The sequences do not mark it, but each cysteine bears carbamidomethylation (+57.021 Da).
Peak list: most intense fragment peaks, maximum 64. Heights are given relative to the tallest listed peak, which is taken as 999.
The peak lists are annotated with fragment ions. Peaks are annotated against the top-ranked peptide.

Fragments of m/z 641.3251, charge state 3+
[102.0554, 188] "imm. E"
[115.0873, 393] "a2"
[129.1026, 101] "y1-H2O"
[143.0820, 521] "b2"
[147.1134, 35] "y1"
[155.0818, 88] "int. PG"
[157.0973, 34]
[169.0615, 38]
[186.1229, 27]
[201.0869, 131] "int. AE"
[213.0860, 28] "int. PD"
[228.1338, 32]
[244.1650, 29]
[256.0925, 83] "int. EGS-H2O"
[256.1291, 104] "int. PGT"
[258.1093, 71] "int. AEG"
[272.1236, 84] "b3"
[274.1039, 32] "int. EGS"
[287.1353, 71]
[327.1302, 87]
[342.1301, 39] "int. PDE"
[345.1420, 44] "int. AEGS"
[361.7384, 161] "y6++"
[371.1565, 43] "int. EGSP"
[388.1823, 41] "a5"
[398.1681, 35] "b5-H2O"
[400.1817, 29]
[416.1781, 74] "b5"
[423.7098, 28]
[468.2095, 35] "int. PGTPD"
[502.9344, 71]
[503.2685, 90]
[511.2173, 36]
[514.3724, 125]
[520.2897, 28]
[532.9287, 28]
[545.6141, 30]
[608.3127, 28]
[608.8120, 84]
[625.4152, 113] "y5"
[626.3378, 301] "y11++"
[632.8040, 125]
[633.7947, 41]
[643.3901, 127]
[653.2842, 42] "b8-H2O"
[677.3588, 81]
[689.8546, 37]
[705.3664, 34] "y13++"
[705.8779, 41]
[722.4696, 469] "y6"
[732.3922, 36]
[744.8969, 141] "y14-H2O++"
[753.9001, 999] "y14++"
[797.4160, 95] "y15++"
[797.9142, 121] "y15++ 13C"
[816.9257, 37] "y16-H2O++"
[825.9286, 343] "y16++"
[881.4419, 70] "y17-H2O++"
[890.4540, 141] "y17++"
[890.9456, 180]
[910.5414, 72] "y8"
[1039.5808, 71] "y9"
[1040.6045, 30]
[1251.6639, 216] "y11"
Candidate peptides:
- AAEGSPGTPDESTPPPRKK	99%
Modifications: none
Elemental formula: C81H132N24O30
Error: -0.3 ppm
Matched intensity: 78%
Backbone bonds with an ion: 11 of 18
Taxon: Homo sapiens
Neutral mass: 1920.953 Da
Residues whose order the peaks leave open: G7-T8, P9-D10, S12-T13, P15-K18

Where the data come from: The biological source of the sample is Homo sapiens. Conditions of this sample: material: cells; extract: HLA class I bound peptides (immunoprecipitation); fraction: SCX fraction 2. Peptides were fragmented with HCD.